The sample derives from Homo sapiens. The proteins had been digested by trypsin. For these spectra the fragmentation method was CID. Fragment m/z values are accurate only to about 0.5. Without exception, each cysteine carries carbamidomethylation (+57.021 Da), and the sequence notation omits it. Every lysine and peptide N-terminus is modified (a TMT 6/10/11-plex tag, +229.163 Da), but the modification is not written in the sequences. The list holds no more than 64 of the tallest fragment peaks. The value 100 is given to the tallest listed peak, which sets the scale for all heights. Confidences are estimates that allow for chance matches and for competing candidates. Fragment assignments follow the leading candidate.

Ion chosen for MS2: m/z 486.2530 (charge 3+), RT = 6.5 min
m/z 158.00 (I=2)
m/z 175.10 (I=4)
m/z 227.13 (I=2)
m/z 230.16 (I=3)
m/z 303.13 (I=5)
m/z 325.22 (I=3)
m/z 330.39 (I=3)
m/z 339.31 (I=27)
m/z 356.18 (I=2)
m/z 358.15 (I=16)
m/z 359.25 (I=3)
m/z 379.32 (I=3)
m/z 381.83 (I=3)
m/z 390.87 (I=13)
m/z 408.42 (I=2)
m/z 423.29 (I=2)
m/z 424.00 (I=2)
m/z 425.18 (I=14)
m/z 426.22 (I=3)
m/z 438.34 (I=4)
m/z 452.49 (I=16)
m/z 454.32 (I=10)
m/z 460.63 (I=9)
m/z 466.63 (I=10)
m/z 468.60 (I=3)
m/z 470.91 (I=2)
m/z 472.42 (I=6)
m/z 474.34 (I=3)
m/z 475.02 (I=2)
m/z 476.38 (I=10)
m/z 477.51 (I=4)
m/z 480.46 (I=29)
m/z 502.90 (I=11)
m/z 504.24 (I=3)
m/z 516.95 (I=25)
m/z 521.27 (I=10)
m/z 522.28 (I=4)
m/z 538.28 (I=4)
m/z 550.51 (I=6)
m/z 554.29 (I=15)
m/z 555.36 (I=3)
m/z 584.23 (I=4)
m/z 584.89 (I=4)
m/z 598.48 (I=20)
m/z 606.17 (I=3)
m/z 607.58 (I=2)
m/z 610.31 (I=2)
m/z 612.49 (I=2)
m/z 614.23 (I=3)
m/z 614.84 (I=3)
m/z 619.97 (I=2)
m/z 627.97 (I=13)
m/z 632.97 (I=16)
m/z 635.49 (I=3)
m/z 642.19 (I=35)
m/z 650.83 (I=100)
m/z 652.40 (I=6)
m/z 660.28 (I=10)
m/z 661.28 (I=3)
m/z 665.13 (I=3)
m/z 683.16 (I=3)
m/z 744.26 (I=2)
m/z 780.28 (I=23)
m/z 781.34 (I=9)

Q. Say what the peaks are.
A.
642.19: b8^2
480.46: precursor-H2O^3
339.31: b3^2
516.95: b6^2
780.28: y6
598.48: b7^2
358.15: b1
452.49: b5^2
632.97: b8-H2O^2
554.29: y4
425.18: y3
390.87: y6^2
521.27: b2
660.28: b3-NH3
781.34: y6+i
175.10: y1
522.28: b2+i
426.22: y3+i
504.24: b2-NH3
661.28: b3-NH3+i
555.36: y4+i
359.25: b1+i

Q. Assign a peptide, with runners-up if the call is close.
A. QYRPEEYSR, 0.99

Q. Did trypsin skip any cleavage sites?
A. No missed cleavages.